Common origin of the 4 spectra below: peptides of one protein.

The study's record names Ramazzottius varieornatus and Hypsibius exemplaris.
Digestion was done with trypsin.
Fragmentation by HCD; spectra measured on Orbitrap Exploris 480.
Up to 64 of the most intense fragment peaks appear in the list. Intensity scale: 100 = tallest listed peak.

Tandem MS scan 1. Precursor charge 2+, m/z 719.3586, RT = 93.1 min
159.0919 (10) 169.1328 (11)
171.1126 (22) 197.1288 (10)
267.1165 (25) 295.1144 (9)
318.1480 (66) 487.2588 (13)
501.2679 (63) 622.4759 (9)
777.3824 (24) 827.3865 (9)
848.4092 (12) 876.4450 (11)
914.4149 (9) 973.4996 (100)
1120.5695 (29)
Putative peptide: GIM[Oxidation]FPVFEPQEK
Reliability: confident
Assignments: 169.1328 = int PV-CO | 171.1126 = b2 | 197.1288 = int PV | 318.1480 = b3 | 487.2588 = y8++ | 501.2679 = y4 | 777.3824 = y6 | 876.4450 = y7 | 973.4996 = y8 | 1120.5695 = y9

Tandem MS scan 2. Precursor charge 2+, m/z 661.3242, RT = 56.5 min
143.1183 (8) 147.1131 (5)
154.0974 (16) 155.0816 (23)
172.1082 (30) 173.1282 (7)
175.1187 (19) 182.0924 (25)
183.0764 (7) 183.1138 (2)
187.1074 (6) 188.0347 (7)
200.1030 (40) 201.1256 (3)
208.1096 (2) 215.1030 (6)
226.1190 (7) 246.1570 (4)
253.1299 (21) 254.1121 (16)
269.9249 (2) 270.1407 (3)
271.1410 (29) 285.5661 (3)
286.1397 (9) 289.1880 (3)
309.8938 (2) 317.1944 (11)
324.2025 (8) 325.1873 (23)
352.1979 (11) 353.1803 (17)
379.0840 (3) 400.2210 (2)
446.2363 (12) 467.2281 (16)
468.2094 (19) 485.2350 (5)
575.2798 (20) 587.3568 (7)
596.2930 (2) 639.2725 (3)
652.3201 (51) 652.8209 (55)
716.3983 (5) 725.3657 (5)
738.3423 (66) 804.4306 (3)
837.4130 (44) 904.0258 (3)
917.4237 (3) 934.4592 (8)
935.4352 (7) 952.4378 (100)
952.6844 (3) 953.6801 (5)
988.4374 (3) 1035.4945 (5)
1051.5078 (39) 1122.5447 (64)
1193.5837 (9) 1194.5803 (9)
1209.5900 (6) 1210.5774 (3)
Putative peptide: QAAVDVYEEAAR
Reliability: confident
Assignments: 172.1082 = a2 | 175.1187 = y1 | 182.0924 = b2-H2O | 183.0764 = b2-NH3 | 187.1074 = int VD-CO | 200.1030 = b2 | 215.1030 = int VD | 246.1570 = y2 | 253.1299 = b3-H2O | 254.1121 = b3-NH3 | 271.1410 = b3 | 286.1397 = int AVD | 317.1944 = y3 | 352.1979 = b4-H2O | 353.1803 = b4-NH3 | 446.2363 = y4 | 467.2281 = b5-H2O | 468.2094 = b5-NH3 | 485.2350 = b5 | 575.2798 = y5 | 652.3201 = p-H2O++ | 652.8209 = p-H2O++ isotope | 738.3423 = y6 | 837.4130 = y7 | 952.4378 = y8 | 1051.5078 = y9 | 1122.5447 = y10 | 1193.5837 = y11 | 1194.5803 = y11 isotope

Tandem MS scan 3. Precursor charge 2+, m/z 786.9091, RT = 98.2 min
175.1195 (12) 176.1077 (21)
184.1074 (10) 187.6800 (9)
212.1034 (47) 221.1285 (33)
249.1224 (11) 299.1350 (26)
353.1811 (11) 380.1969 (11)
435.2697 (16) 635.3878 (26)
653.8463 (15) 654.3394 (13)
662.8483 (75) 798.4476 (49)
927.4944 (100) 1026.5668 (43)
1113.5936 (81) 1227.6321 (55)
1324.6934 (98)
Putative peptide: FTPNSVEYTVFLR
Reliability: confident
Assignments: 175.1195 = y1 | 184.1074 = int PN-CO | 212.1034 = int PN | 221.1285 = a2 | 249.1224 = b2 | 299.1350 = int PNS | 435.2697 = y3 | 635.3878 = y5 | 653.8463 = y11-H2O++ | 654.3394 = y11-NH3++ | 662.8483 = y11++ | 798.4476 = y6 | 927.4944 = y7 | 1026.5668 = y8 | 1113.5936 = y9 | 1227.6321 = y10 | 1324.6934 = y11

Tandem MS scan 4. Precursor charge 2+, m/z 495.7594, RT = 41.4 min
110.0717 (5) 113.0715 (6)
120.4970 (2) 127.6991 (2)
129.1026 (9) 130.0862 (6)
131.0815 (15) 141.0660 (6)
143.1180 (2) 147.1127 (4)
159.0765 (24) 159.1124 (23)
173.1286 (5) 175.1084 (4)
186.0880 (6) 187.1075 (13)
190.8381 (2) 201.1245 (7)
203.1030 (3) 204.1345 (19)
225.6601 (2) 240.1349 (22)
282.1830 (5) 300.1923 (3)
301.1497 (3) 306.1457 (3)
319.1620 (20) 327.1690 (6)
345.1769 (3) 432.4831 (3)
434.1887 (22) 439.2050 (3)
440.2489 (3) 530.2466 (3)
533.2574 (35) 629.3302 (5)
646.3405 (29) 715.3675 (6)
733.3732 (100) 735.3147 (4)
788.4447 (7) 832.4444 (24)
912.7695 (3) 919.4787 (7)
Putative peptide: ASVSLVDDGK
Reliability: confident
Assignments: 129.1026 = y1-H2O | 130.0862 = y1-NH3 | 131.0815 = a2 | 141.0660 = b2-H2O | 147.1127 = y1 | 159.0765 = b2 | 173.1286 = int SL-CO | 187.1075 = y2-NH3 | 201.1245 = int SL | 204.1345 = y2 | 240.1349 = b3-H2O | 282.1830 = int VSL-H2O | 300.1923 = int VSL | 301.1497 = y3-H2O | 319.1620 = y3 | 327.1690 = b4-H2O | 345.1769 = b4 | 434.1887 = y4 | 440.2489 = b5-H2O | 533.2574 = y5 | 646.3405 = y6 | 715.3675 = y7-H2O | 733.3732 = y7 | 832.4444 = y8 | 919.4787 = y9

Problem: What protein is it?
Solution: Vacuolar protein sorting-associated protein 13 (RvY_17060-1, A0A1D1W7X1, Ramazzottius varieornatus).